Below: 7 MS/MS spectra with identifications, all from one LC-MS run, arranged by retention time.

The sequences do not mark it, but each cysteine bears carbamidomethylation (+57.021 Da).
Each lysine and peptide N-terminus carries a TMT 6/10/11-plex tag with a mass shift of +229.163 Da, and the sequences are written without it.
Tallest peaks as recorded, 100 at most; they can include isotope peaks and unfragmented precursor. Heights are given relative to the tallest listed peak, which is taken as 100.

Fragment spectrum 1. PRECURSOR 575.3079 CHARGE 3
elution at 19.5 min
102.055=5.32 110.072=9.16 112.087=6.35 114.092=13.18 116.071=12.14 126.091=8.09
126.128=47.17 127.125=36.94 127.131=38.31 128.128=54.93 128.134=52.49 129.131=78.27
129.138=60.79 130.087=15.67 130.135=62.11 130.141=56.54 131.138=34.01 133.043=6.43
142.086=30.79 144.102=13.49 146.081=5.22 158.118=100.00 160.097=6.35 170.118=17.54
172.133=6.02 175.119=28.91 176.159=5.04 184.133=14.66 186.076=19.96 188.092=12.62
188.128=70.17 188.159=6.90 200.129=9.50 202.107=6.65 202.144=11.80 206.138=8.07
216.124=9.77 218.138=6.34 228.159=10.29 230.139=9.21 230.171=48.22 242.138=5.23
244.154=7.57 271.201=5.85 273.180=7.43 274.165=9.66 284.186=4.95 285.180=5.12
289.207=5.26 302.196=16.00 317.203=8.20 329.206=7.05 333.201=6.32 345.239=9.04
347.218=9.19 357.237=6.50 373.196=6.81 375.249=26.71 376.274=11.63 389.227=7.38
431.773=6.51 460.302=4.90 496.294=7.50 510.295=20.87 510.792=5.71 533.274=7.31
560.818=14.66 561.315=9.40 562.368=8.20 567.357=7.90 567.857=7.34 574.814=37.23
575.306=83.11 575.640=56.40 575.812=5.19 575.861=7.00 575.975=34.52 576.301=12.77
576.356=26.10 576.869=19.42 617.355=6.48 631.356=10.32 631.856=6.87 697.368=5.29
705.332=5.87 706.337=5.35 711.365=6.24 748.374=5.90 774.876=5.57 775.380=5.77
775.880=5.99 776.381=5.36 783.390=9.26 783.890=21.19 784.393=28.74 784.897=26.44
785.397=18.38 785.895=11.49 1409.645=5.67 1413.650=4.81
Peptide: SSEKEELCQR - 90%
Theoretical neutral mass: 1722.8976 Da
Peaks accounted for: y1 (175.119) | y5 (705.332) | b1 (317.203) | b3 (533.274) | b5 2+ (510.295) | b7 2+ (631.356) | b8 2+ (711.365) | a1 (289.207) | prec 3+ (575.306) | E immonium (102.055) | R-NH3 immonium (112.087) | C(cam) immonium (133.043) | tag ion (230.171) | tag reporter (126.128) | tag reporter (127.125) | tag reporter (127.131) | tag reporter (128.128) | tag reporter (128.134) | tag reporter (129.131) | tag reporter (129.138) | tag reporter (130.135) | tag reporter (130.141) | tag reporter (131.138) | b5 2+ 13C (510.792) | prec 3+ 13C (575.640) | prec 3+ 13C2 (575.975) | b7 2+ 13C (631.856) | y5 13C (706.337)

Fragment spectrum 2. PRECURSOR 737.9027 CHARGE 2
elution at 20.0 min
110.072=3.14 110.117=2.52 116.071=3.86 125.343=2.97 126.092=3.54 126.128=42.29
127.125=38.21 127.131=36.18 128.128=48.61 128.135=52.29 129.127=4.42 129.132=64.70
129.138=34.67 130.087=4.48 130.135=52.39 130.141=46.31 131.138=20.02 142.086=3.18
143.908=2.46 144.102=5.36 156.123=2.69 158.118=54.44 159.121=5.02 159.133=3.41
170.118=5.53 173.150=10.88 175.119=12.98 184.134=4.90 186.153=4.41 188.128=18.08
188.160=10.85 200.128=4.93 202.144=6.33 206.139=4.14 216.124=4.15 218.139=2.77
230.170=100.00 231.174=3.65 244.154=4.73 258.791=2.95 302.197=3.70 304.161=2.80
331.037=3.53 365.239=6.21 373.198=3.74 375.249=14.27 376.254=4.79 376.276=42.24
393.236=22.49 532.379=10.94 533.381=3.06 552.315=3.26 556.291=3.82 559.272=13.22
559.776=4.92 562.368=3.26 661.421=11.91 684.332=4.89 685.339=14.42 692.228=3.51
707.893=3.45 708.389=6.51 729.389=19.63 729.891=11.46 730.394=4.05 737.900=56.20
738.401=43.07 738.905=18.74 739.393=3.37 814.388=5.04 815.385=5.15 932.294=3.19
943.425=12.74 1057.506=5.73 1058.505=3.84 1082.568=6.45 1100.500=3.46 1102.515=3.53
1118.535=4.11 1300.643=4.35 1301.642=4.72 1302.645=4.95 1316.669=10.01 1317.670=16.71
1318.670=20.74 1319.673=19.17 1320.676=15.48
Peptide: YYEEERK - 99%
Theoretical neutral mass: 1473.7869 Da
Organism: Mus musculus
Peaks accounted for: y1 (376.276) | y2 (532.379) | y3 (661.421) | y6 (1082.568) | b1 (393.236) | b2 (556.291) | b3 (685.339) | b4 (814.388) | b5 (943.425) | a1 (365.239) | prec-NH3 2+ (729.389) | prec 2+ (737.900) | tag ion (230.170) | tag reporter (126.128) | tag reporter (127.125) | tag reporter (127.131) | tag reporter (128.128) | tag reporter (128.135) | tag reporter (129.127) | tag reporter (129.132) | tag reporter (129.138) | tag reporter (130.135) | tag reporter (130.141) | tag reporter (131.138) | tag ion 13C (231.174) | y2 13C (533.381) | prec-NH3 2+ 13C (729.891) | prec-NH3 2+ 13C2 (730.394) | prec 2+ 13C (738.401) | prec 2+ 13C2 (738.905) | b4 13C (815.385)

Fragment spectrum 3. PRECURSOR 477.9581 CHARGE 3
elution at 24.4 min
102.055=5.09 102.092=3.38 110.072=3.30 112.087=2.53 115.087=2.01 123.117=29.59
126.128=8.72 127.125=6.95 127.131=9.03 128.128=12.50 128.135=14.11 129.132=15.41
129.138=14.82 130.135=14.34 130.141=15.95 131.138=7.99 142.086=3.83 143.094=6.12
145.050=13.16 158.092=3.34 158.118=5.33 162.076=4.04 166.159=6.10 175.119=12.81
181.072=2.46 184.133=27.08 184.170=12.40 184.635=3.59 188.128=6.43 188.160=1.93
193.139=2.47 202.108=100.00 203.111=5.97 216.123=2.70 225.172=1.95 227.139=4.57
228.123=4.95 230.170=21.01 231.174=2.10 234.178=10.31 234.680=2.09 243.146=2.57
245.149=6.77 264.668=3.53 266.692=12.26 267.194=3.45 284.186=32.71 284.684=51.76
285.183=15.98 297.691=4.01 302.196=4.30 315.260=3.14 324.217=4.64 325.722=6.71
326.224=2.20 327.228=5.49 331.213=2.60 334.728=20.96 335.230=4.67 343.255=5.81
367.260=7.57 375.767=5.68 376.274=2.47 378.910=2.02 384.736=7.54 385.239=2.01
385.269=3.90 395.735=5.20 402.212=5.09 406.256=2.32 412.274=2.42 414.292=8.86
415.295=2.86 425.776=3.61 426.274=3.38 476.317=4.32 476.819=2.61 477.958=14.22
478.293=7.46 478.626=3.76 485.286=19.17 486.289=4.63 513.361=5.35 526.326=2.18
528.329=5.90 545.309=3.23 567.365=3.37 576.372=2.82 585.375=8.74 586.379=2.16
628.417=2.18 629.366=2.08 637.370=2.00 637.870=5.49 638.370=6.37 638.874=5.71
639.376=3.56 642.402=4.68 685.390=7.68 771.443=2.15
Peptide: IAVEEEKR - 90%
Theoretical neutral mass: 1430.8499 Da
Organism: Mus musculus
Peaks accounted for: y1 (175.119) | y2 2+ (266.692) | y3 2+ (331.213) | y4 2+ (395.735) | y7 2+ (545.309) | b1 (343.255) | b2 (414.292) | b3 (513.361) | b4 (642.402) | b5 (771.443) | y1-NH3 (158.092) | a1 (315.260) | prec 3+ (477.958) | E immonium (102.055) | R-NH3 immonium (112.087) | tag ion (230.170) | tag reporter (126.128) | tag reporter (127.125) | tag reporter (127.131) | tag reporter (128.128) | tag reporter (128.135) | tag reporter (129.132) | tag reporter (129.138) | tag reporter (130.135) | tag reporter (130.141) | tag reporter (131.138) | tag ion 13C (231.174) | y2 2+ 13C (267.194) | b2 13C (415.295) | prec 3+ 13C (478.293) | prec 3+ 13C2 (478.626)

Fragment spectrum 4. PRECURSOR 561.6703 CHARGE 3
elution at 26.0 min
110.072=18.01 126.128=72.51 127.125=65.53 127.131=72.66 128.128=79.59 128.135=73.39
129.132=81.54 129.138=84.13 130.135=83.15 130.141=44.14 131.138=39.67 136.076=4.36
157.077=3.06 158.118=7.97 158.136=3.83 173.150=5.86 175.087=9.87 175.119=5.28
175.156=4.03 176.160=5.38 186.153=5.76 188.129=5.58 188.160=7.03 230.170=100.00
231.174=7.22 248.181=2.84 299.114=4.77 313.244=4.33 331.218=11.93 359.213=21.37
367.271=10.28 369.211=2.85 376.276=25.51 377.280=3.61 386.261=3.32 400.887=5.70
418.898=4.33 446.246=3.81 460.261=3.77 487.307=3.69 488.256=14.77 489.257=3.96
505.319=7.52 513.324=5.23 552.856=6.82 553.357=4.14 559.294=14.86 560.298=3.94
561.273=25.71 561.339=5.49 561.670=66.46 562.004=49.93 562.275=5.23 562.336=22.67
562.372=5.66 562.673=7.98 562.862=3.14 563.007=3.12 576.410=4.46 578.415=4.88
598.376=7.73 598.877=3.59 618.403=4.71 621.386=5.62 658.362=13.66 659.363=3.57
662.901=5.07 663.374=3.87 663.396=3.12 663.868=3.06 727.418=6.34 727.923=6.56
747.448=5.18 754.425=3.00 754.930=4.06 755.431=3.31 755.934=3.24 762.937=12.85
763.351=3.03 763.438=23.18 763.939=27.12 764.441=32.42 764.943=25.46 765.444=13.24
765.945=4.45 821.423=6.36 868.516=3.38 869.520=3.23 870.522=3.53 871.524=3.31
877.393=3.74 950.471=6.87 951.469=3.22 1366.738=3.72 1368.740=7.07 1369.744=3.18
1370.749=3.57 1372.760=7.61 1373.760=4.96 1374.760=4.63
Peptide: EEAVYEKK - 99%
Theoretical neutral mass: 1681.9859 Da
Organism: Mus musculus
Peaks accounted for: y1 (376.276) | y2 2+ (367.271) | y4 2+ (513.324) | y6 2+ (598.376) | y7 2+ (662.901) | b1 (359.213) | b2 (488.256) | b3 (559.294) | b4 (658.362) | b5 (821.423) | b6 (950.471) | a1 (331.218) | a2 (460.261) | prec 3+ (561.670) | Y immonium (136.076) | tag ion (230.170) | tag reporter (126.128) | tag reporter (127.125) | tag reporter (127.131) | tag reporter (128.128) | tag reporter (128.135) | tag reporter (129.132) | tag reporter (129.138) | tag reporter (130.135) | tag reporter (130.141) | tag reporter (131.138) | tag ion 13C (231.174) | y1 13C (377.280) | b2 13C (489.257) | b3 13C (560.298) | prec 3+ 13C (562.004) | prec 3+ 13C2 (562.336) | prec 3+ 13C3 (562.673) | y6 2+ 13C (598.877) | b4 13C (659.363) | y7 2+ 13C (663.396) | b6 13C (951.469)

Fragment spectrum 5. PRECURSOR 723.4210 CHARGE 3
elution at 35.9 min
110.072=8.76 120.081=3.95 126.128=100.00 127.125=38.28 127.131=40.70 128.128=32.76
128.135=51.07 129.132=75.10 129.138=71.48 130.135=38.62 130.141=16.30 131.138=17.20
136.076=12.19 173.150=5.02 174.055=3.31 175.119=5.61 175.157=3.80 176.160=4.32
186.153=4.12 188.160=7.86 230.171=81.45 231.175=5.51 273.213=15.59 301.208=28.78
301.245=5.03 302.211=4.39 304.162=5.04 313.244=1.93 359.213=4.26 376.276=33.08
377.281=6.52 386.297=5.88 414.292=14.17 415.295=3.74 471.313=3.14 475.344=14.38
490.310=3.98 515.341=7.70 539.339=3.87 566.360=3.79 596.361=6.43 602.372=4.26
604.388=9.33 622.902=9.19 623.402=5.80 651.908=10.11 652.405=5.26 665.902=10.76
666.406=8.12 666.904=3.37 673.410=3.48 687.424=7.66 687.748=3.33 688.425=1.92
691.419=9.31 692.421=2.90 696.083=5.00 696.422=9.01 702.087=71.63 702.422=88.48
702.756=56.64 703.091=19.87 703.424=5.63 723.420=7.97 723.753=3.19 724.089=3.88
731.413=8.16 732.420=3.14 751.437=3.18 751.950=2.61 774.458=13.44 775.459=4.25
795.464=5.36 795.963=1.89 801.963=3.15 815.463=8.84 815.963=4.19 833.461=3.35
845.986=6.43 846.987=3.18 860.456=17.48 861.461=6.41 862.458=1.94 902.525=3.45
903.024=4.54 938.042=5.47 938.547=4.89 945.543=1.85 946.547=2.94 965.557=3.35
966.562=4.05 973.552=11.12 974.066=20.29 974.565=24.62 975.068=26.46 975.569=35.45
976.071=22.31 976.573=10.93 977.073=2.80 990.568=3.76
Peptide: ALTSEEIKM[Oxidation]SEVK - 99%
Theoretical neutral mass: 2167.2379 Da
Organism: Mus musculus
Peaks accounted for: y1 (376.276) | y2 (475.344) | y3 (604.388) | y4 (691.419) | b1 (301.208) | b2 (414.292) | b3 (515.341) | b4 (602.372) | b5 (731.413) | b6 (860.456) | b8 2+ (665.902) | y4-H2O (673.410) | y5-CH4SO (774.458) | a1 (273.213) | a2 (386.297) | a5 (703.424) | prec-CH4SO 3+ (702.087) | prec 3+ (723.420) | tag ion (230.171) | tag reporter (126.128) | tag reporter (127.125) | tag reporter (127.131) | tag reporter (128.128) | tag reporter (128.135) | tag reporter (129.132) | tag reporter (129.138) | tag reporter (130.135) | tag reporter (130.141) | tag reporter (131.138) | tag ion 13C (231.175) | b1 13C (302.211) | y1 13C (377.281) | b2 13C (415.295) | b8 2+ 13C (666.406) | b8 2+ 13C2 (666.904) | y4 13C (692.421) | prec-CH4SO 3+ 13C (702.422) | prec-CH4SO 3+ 13C2 (702.756) | prec-CH4SO 3+ 13C3 (703.091) | prec 3+ 13C (723.753) | prec 3+ 13C2 (724.089) | b5 13C (732.420) | y5-CH4SO 13C (775.459) | b6 13C (861.461) | b6 13C2 (862.458)

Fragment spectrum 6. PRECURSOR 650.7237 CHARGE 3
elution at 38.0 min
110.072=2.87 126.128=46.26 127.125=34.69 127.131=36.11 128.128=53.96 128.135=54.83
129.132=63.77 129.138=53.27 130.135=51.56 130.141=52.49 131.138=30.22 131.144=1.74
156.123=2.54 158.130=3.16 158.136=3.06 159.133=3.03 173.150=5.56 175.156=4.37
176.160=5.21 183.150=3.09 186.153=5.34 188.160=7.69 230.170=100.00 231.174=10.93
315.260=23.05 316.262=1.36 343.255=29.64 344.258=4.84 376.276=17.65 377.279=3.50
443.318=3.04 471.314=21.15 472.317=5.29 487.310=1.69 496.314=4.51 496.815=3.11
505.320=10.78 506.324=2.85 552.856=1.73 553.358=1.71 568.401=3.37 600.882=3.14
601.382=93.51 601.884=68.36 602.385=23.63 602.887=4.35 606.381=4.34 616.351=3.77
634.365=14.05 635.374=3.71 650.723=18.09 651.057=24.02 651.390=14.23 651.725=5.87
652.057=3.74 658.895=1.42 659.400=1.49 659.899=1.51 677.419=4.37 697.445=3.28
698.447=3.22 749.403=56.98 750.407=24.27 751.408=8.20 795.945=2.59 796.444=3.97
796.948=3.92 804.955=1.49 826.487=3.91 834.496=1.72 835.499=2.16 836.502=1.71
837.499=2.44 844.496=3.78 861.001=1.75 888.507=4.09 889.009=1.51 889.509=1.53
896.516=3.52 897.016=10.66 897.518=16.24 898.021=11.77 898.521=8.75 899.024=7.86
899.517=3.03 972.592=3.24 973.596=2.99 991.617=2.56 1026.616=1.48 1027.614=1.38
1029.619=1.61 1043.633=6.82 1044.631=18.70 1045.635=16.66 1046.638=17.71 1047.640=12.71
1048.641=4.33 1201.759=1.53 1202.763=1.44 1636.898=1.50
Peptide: IQYDPIKEEK - 99%
Theoretical neutral mass: 1949.1442 Da
Organism: Mus musculus
Peaks accounted for: y1 (376.276) | y2 (505.320) | y4 (991.617) | y4 2+ (496.314) | y5 2+ (552.856) | y6 (1201.759) | y6 2+ (601.382) | b1 (343.255) | b2 (471.314) | b4 (749.403) | y2-H2O (487.310) | y3-H2O (616.351) | y9-NH3 2+ (795.945) | a1 (315.260) | a2 (443.318) | a3 (606.381) | prec 3+ (650.723) | int(PIK) (568.401) | int(PIKE) (697.445) | int(PIKEE) (826.487) | tag ion (230.170) | tag reporter (126.128) | tag reporter (127.125) | tag reporter (127.131) | tag reporter (128.128) | tag reporter (128.135) | tag reporter (129.132) | tag reporter (129.138) | tag reporter (130.135) | tag reporter (130.141) | tag reporter (131.138) | tag reporter (131.144) | tag ion 13C (231.174) | a1 13C (316.262) | b1 13C (344.258) | y1 13C (377.279) | b2 13C (472.317) | y4 2+ 13C (496.815) | y2 13C (506.324) | y5 2+ 13C (553.358) | y6 2+ 13C (601.884) | y6 2+ 13C2 (602.385) | y6 2+ 13C3 (602.887) | prec 3+ 13C (651.057) | prec 3+ 13C2 (651.390) | prec 3+ 13C3 (651.725) | b4 13C (750.407) | b4 13C2 (751.408) | y9-NH3 2+ 13C (796.444) | y9-NH3 2+ 13C2 (796.948) | y6 13C (1202.763)

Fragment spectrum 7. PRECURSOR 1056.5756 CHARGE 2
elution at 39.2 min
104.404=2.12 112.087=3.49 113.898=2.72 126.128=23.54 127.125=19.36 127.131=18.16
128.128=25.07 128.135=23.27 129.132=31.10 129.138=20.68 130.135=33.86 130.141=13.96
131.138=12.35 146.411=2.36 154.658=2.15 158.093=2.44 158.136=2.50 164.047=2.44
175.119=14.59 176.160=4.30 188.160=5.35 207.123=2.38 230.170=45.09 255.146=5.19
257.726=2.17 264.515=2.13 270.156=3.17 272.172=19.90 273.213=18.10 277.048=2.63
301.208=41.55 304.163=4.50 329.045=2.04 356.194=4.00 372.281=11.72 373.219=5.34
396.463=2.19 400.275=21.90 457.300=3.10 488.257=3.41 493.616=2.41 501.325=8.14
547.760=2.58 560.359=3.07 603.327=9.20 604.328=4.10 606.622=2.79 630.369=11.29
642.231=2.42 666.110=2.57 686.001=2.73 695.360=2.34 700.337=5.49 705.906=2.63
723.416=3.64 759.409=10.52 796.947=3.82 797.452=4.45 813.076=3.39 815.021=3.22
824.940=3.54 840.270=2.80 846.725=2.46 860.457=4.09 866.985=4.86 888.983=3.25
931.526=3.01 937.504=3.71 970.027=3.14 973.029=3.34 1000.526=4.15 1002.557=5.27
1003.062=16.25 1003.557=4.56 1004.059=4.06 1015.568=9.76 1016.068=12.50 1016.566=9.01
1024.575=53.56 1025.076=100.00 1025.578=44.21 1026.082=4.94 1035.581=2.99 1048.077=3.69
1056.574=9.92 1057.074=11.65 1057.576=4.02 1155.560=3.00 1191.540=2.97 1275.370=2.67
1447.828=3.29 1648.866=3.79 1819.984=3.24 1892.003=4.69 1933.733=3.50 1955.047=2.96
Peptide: AVTEETVKEFM[Oxidation]TPR - 99%
Theoretical neutral mass: 2111.1338 Da
Organism: Mus musculus
Peaks accounted for: y1 (175.119) | y2 (272.172) | y3 (373.219) | b1 (301.208) | b2 (400.275) | b3 (501.325) | b4 (630.369) | b5 (759.409) | b6 (860.457) | b9 2+ (723.416) | b10 2+ (796.947) | y1-NH3 (158.093) | y2-NH3 (255.146) | y3-NH3 (356.194) | y5-CH4SO (603.327) | y12-CH4SO (1648.866) | a1 (273.213) | a2 (372.281) | prec-CH4SO 2+ (1024.575) | prec 2+ (1056.574) | R-NH3 immonium (112.087) | tag ion (230.170) | tag reporter (126.128) | tag reporter (127.125) | tag reporter (127.131) | tag reporter (128.128) | tag reporter (128.135) | tag reporter (129.132) | tag reporter (129.138) | tag reporter (130.135) | tag reporter (130.141) | tag reporter (131.138) | y5-CH4SO 13C (604.328) | b10 2+ 13C (797.452) | prec-CH4SO 2+ 13C (1025.076) | prec-CH4SO 2+ 13C2 (1025.578) | prec-CH4SO 2+ 13C3 (1026.082) | prec 2+ 13C (1057.074) | prec 2+ 13C2 (1057.576)

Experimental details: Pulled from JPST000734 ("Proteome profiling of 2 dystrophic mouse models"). Sample origin: Mus musculus. Recorded for this sample: strain: C57BL/6 background; material: tibialis anterior muscle; health: mixed: healthy and Duchenne muscular dystrophy models; time: 16 weeks of age; multiplexed genotypes: wild type, mdx, mdx52 (3 mice each); fraction: IEF fraction 69. The enzyme used for digestion was trypsin. Peptides were fragmented with HCD and the spectra were recorded on Q Exactive.